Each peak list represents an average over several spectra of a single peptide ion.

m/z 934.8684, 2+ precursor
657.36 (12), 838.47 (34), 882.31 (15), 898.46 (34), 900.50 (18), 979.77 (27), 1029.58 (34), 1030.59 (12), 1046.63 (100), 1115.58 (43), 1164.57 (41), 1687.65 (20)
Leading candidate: IFNDC(cam)GLLLDDDT(ph)DY (confidence 0.55)
Marked peaks:
ion	m/z
b(9)+	1046.63
b(14)+	1687.65
y(7)-H3PO4+	838.47
b(9)-NH3+	1029.58
b(9)-NH3+ isotope	1030.59

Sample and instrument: Organism: Plasmodium falciparum. The fragmentation method was CID. Fragment tolerance: 0.5 m/z.